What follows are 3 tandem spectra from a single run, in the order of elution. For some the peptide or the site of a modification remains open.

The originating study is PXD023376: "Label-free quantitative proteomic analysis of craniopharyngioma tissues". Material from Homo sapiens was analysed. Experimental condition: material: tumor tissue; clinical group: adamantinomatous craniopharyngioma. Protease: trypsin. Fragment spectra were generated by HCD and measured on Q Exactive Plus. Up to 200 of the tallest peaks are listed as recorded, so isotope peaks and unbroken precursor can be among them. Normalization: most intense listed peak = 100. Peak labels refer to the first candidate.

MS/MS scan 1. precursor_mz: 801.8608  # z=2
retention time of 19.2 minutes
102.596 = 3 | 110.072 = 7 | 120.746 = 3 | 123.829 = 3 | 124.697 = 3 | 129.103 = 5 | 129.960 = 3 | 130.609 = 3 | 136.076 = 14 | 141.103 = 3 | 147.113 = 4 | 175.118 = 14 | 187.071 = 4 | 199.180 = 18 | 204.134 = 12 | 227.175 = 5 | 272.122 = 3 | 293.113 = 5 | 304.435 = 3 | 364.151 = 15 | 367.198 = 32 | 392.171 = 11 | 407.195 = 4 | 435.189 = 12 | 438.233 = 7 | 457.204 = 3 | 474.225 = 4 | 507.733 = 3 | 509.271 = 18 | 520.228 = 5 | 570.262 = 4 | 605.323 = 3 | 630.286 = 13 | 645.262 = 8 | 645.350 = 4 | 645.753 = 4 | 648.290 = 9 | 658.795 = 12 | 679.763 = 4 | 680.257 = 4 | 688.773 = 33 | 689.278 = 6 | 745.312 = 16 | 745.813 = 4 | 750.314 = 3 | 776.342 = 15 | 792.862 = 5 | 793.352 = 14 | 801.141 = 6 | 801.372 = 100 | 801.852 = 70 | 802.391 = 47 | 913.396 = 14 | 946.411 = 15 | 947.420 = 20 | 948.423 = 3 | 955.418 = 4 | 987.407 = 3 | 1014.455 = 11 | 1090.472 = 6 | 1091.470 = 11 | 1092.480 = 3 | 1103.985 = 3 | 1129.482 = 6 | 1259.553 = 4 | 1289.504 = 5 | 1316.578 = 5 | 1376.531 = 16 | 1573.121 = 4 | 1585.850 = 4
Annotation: y1+ at 175.118; y3+ at 392.171; y4+ at 520.228; y5+ at 648.290; y6+ at 776.342; y7+ at 913.396; y7++ at 457.204; y8+ at 1014.455; y8++ at 507.733; y9+ at 1129.482; y10+ at 1289.504; y10++ at 645.262; y11+ at 1376.531; y11++ at 688.773; y12++ at 745.312; b2+ at 227.175; b8+ at 955.418; y11-H2O++ at 679.763; a2+ at 199.180; prec-H2O++ at 792.862; prec-NH3++ at 793.352; prec++ at 801.852; immonium H at 110.072; y11++ iso1 at 689.278; y12++ iso1 at 745.813
Sequences that fit:
1. LLSC(cam)DTHQQQGC(cam)R	0.99
Explained intensity: 41% | From protein: Tubulointerstitial nephritis antigen-like (TINAGL1, Q9GZM7) | Cleavage: one end was not made by the enzyme | Order not fixed by the main ion series: G11-C12

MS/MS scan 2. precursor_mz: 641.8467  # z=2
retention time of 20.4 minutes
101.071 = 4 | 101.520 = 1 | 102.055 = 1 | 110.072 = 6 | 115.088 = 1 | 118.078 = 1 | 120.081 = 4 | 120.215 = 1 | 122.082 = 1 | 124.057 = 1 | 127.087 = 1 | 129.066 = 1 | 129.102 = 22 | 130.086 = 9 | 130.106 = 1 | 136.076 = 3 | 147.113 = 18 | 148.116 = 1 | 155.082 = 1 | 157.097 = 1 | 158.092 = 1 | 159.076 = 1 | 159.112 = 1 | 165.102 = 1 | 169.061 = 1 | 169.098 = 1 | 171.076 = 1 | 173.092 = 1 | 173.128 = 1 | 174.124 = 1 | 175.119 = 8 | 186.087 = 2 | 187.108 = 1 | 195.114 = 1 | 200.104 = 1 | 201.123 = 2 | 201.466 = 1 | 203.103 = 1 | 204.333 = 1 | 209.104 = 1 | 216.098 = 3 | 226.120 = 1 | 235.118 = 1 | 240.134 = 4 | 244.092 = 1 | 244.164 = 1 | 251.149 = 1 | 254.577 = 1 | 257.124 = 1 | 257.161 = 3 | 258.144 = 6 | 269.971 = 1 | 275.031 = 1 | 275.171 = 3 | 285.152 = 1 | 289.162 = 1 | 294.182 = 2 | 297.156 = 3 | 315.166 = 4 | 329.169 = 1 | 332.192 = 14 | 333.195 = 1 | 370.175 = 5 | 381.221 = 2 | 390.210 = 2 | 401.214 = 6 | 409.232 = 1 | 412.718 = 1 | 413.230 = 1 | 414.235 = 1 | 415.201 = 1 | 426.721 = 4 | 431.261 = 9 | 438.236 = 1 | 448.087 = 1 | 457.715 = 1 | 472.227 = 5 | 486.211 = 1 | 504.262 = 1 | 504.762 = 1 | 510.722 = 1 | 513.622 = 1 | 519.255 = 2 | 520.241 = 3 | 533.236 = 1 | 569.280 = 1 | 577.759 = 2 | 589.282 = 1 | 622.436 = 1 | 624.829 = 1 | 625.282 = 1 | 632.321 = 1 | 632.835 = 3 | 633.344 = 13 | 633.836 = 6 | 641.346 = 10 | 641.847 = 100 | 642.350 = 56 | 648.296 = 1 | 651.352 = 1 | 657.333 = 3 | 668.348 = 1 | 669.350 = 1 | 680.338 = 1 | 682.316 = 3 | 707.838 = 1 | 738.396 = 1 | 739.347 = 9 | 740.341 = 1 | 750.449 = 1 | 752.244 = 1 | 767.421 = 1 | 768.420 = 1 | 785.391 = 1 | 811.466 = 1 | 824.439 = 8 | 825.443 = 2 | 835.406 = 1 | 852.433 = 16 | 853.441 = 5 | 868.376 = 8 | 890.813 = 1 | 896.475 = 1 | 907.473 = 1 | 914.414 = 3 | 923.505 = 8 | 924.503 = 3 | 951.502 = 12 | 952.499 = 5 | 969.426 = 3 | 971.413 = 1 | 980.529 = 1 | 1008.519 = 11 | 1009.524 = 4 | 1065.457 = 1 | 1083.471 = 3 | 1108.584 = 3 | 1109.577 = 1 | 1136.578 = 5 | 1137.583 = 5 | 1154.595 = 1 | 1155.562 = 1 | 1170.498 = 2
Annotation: y1+ at 147.113; y2+ at 275.171; y3+ at 332.192; y4+ at 431.261; y8+ at 811.466; b4+ at 415.201; b5+ at 472.227; b6+ at 569.280; b7+ at 682.316; b8+ at 739.347; b8++ at 370.175; b9+ at 852.433; b9++ at 426.721; b10+ at 951.502; b11+ at 1008.519; b11++ at 504.762; b12+ at 1136.578; y1-H2O+ at 129.102; y1-NH3+ at 130.086; y2-H2O+ at 257.161; y2-NH3+ at 258.144; y3-NH3+ at 315.166; y4-NH3+ at 414.235; y12-H2O+ at 1108.584; b9-NH3+ at 835.406; a9+ at 824.439; a10+ at 923.505; a11+ at 980.529; prec-H2O++ at 632.835; prec++ at 641.847; GP-CO internal at 127.087; GP internal at 155.082; VG internal at 157.097; GQ-CO internal at 158.092; P(ox)G internal at 171.076; GQ internal at 186.087; immonium Q at 101.071; y1-H2O+ iso1 at 130.106; y1+ iso1 at 148.116; y3+ iso1 at 333.195; prec++ iso1 at 642.350; a9+ iso1 at 825.443; b9+ iso1 at 853.441; a10+ iso1 at 924.503; b10+ iso1 at 952.499; b11+ iso1 at 1009.524; b12+ iso1 at 1137.583
Sequences that fit:
1. RGNSGPP(ox)GIVGQK	0.75

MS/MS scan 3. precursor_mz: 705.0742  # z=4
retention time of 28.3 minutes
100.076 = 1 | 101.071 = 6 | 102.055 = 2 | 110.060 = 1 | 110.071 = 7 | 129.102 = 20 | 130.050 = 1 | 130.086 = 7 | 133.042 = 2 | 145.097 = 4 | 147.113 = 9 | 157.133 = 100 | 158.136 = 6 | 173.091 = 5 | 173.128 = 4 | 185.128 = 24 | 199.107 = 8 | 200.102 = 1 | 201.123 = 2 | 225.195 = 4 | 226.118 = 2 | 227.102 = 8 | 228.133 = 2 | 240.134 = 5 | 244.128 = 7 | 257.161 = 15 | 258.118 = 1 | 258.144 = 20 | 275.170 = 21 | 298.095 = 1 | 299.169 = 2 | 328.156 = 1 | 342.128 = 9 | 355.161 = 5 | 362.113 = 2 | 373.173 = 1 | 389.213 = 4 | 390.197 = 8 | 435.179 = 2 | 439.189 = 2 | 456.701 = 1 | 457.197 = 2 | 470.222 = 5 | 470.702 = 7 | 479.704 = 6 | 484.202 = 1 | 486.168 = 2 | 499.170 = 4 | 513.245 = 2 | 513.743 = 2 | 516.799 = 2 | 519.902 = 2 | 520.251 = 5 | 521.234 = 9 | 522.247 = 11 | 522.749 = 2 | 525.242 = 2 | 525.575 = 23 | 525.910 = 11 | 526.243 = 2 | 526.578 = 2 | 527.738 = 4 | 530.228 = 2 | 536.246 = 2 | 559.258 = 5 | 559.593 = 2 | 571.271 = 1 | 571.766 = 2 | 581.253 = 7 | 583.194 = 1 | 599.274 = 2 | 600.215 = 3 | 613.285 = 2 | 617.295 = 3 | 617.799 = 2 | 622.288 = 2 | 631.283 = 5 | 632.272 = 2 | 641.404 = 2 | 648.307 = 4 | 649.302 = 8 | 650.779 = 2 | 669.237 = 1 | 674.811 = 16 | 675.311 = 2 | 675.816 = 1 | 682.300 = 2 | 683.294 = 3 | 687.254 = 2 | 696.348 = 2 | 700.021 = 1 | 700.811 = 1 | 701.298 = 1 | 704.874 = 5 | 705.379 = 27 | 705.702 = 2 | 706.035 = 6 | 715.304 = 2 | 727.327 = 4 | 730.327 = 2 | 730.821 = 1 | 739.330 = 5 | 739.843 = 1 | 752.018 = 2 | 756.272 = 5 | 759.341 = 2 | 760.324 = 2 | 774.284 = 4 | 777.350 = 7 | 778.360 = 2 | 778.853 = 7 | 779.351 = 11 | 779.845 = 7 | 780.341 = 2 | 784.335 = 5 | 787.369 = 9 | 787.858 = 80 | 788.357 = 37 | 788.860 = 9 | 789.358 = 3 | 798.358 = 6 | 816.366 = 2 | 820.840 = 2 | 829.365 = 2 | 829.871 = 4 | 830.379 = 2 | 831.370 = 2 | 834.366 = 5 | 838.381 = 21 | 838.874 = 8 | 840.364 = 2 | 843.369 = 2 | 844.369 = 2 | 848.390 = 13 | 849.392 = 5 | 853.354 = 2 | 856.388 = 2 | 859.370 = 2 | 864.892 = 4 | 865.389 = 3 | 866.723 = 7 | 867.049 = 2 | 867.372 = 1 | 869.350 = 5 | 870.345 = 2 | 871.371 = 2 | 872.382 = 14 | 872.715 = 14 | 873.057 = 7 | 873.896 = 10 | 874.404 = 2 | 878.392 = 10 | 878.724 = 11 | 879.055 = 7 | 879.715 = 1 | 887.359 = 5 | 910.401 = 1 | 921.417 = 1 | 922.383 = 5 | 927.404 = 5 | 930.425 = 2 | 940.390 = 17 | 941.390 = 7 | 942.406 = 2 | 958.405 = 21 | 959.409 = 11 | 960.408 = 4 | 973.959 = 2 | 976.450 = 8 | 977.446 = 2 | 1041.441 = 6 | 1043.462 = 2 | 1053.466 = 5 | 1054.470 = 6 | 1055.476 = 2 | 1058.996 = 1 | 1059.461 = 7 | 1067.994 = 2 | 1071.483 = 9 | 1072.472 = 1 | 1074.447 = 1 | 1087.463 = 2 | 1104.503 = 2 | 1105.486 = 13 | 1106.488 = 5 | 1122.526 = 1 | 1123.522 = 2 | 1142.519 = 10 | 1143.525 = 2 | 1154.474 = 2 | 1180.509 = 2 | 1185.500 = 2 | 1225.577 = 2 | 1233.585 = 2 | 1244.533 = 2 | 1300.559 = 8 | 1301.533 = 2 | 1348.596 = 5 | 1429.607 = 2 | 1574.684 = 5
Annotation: y1+ at 147.113; y2+ at 275.170; y3+ at 390.197; y4+ at 521.234; y5+ at 649.302; y6+ at 777.350; y7+ at 848.390; y8+ at 976.450; y9+ at 1105.486; y10+ at 1233.585; y10++ at 617.295; y11+ at 1348.596; y11++ at 674.811; y12++ at 739.330; y13+ at 1574.684; y13++ at 787.858; y13+++ at 525.575; y14++ at 838.381; y14+++ at 559.258; y15++ at 873.896; y16++ at 930.425; y17++ at 973.959; y19++ at 1067.994; y22+++ at 840.364; y23+++ at 878.392; b2+ at 185.128; b3+ at 299.169; b6+ at 683.294; b7+ at 784.335; b8+ at 871.371; b9+ at 958.405; b9++ at 479.704; b10+ at 1071.483; b10++ at 536.246; b11+ at 1142.519; b11++ at 571.766; b12++ at 622.288; b17++ at 921.417; y1-H2O+ at 129.102; y1-NH3+ at 130.086; y2-H2O+ at 257.161; y2-NH3+ at 258.144; y3-NH3+ at 373.173; y5-NH3+ at 632.272; y6-NH3+ at 760.324; y7-NH3+ at 831.370; y9-H2O+ at 1087.463; y12-H2O++ at 730.327; y13-H2O++ at 778.853; y13-NH3++ at 779.351; y14-H2O++ at 829.365; y14-NH3++ at 829.871; y15-H2O++ at 864.892; y19-H2O++ at 1058.996; b8-H2O+ at 853.354; b9-H2O+ at 940.390; b9-H2O++ at 470.702; b10-H2O+ at 1053.466; b10-NH3+ at 1054.470; b10-NH3++ at 527.738; b12-H2O+ at 1225.577; b12-H2O++ at 613.285; a2+ at 157.133; a8+ at 843.369; prec-NH3++++ at 700.811; AT-CO internal at 145.097; AT internal at 173.091; SL-CO internal at 173.128; TP internal at 199.107; QA internal at 200.102; SL internal at 201.123; PE internal at 227.102; IN internal at 228.133; DK internal at 244.128; C(cam)H internal at 298.095; PED internal at 342.128; NSC(cam) internal at 362.113; PEDK internal at 470.222; NSC(cam)H internal at 499.170; PEDKEQ internal at 727.327; immonium Q at 101.071; immonium E at 102.055; immonium H at 110.071; immonium C(cam) at 133.042; a2+ iso1 at 158.136; y13+++ iso1 at 525.910; y13+++ iso2 at 526.243; y13+++ iso3 at 526.578; y14+++ iso1 at 559.593; y10++ iso1 at 617.799; y11++ iso1 at 675.311; y11++ iso2 at 675.816; y6+ iso1 at 778.360; y13++ iso1 at 788.357; y13++ iso2 at 788.860; y13++ iso3 at 789.358; y14-NH3++ iso1 at 830.379; a8+ iso1 at 844.369; y7+ iso1 at 849.392; y15-H2O++ iso1 at 865.389; y15++ iso1 at 874.404; y23+++ iso1 at 878.724; y23+++ iso2 at 879.055; b9-H2O+ iso1 at 941.390; b9+ iso1 at 959.409; b9+ iso2 at 960.408; y8+ iso1 at 977.446; b10-NH3+ iso1 at 1055.476; y9+ iso1 at 1106.488; b11+ iso1 at 1143.525
Sequences that fit:
1. AINSC(cam)HTSSLATPEDKEQAQQMN(deam)QK	0.90
Explained intensity: 73% | From protein: Prolactin (PRL, P01236) | Order not fixed by the main ion series: A1-I2, S4-H6